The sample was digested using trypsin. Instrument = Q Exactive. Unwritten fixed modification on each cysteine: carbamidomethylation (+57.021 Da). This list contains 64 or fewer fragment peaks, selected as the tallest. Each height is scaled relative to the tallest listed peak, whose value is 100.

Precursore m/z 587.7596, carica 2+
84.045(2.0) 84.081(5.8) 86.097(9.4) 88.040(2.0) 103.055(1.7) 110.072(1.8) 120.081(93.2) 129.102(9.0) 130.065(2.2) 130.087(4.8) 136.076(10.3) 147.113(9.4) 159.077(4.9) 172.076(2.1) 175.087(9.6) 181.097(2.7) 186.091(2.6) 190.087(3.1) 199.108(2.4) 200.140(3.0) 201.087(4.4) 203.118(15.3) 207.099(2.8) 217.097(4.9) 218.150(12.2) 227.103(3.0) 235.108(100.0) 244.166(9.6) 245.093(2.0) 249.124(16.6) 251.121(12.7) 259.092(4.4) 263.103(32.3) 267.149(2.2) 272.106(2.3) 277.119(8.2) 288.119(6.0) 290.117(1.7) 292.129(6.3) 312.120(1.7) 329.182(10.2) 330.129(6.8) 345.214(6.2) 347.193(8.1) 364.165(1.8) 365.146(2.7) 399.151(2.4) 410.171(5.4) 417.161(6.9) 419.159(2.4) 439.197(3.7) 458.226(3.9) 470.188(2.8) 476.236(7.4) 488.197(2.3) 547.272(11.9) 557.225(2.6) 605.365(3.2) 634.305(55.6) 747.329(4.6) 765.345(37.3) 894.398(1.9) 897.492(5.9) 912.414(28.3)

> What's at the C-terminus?
K, lysine.

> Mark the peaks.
{"147.113": "y1 +K", "218.150": "y2 +A", "347.193": "y3 +E", "476.236": "y4 +E", "547.272": "y5 +A", "634.305": "y6 +S", "765.345": "y7 +M", "912.414": "y8 +F", "263.103": "b2 +DF", "410.171": "b3 +F", "129.102": "y1-H2O", "130.087": "y1-NH3", "200.140": "y2-H2O", "329.182": "y3-H2O", "458.226": "y4-H2O", "747.329": "y7-H2O", "894.398": "y8-H2O", "245.093": "b2-H2O", "88.040": "a1", "235.108": "a2", "159.077": "int. SA", "201.087": "int. AE", "259.092": "int. EE", "272.106": "int. MSA-H2O", "288.119": "int. SAE", "290.117": "int. MSA", "312.120": "int. AEE-H2O", "330.129": "int. AEE", "417.161": "int. SAEE", "419.159": "int. MSAE", "84.045": "immonium E-H2O", "84.081": "immonium K-NH3", "120.081": "immonium F"}

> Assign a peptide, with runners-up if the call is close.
{"DFFMSAEEAK": "99%"}

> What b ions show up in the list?
b2 and b3.

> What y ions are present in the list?
y1, y2, y3, y4, y5, y6, y7 and y8.